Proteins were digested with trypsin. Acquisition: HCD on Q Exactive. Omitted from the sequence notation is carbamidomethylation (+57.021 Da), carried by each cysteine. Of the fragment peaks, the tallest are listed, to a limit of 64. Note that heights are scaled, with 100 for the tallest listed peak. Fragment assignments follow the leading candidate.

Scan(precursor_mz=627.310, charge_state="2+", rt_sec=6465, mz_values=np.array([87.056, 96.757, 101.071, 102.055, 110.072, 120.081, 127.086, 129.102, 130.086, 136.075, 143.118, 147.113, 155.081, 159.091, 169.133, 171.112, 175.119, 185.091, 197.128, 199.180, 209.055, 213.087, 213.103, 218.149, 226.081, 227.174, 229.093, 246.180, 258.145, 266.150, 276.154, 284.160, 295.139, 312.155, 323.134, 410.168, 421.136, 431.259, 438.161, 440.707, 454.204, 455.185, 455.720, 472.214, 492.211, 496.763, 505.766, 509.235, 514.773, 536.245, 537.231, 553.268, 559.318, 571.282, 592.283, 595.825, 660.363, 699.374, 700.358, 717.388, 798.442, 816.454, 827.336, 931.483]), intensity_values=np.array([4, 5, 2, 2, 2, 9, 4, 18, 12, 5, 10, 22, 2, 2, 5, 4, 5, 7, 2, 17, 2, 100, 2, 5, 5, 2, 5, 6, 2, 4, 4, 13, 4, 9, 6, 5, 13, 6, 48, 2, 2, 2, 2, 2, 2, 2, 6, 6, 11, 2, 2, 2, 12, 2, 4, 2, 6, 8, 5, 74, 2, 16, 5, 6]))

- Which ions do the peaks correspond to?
  147.11 [y1 +K] | 246.18 [y2 +V] | 431.26 [y4 +NA] | 559.32 [y6 +GA] | 660.36 [y7 +T] | 717.39 [y8 +G] | 816.45 [y9 +V] | 931.48 [y10 +D] | 514.77 [y11^2+ +P] | 226.08 [b2 +[-17.0265]-QN] | 323.13 [b3 +P] | 438.16 [b4 +D] | 537.23 [b5 +V] | 129.10 [y1-H2O] | 130.09 [y1-NH3] | 699.37 [y8-H2O] | 700.36 [y8-NH3] | 798.44 [y9-H2O] | 505.77 [y11-H2O^2+] | 209.06 [b2-NH3] | 421.14 [b4-NH3] | 295.14 [a3] | 410.17 [a4] | 509.24 [a5] | 143.12 [internal AV-CO] | 171.11 [internal AV] | 185.09 [internal PD-CO] | 213.09 [internal PD] | 258.15 [internal VGT] | 312.16 [internal PDV] | 87.06 [immonium N] | 101.07 [immonium Q]

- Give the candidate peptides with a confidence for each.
  [-17.0265]-QNPDVGTGANAVK
Chance of being right: 0.99

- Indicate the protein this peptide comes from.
  Aminopeptidase (TRIADDRAFT_20166, B3RHX4, Trichoplax adhaerens), residues 853 to 865.

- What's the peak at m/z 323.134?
  That's b3 at m/z 323.134, in other words the first 3 residues (QNP), charge 1+.